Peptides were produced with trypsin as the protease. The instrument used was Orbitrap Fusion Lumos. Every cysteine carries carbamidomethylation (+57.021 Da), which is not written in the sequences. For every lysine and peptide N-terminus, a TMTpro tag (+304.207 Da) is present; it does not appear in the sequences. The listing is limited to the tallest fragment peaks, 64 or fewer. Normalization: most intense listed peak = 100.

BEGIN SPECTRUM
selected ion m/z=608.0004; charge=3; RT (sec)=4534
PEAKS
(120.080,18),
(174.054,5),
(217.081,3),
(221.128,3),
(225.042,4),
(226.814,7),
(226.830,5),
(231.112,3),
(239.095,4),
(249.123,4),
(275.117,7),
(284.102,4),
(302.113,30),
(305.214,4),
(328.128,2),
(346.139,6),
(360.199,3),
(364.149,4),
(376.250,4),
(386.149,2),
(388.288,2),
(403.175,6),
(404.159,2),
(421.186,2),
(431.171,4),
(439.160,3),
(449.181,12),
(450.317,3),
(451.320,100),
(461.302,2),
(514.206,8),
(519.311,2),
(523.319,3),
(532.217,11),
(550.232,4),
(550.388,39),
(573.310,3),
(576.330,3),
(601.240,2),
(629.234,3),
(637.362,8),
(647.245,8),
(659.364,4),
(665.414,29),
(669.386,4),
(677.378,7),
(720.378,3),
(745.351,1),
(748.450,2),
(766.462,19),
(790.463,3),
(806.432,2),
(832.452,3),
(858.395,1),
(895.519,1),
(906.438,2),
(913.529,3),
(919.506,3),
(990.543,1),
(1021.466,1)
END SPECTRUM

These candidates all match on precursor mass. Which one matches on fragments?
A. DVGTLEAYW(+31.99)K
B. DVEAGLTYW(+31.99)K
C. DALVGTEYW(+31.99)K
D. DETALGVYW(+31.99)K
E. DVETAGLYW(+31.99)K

Best fit: A
Matched b and y ions per candidate: 10 for A, 5 for B, 4 for C, 5 for D and 5 for E.

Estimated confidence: 0.90
Fragment assignments: 451.320 [y1] | 669.386 [y2] | 832.452 [y3] | 573.310 [y6 2+] | 519.311 [b2] | 576.330 [b3] | 677.378 [b4] | 790.463 [b5] | 919.506 [b6] | 990.543 [b7] | 659.364 [b4-H2O] | 346.139 [EAY-H2O internal] | 364.149 [EAY internal] | 305.214 [tag ion]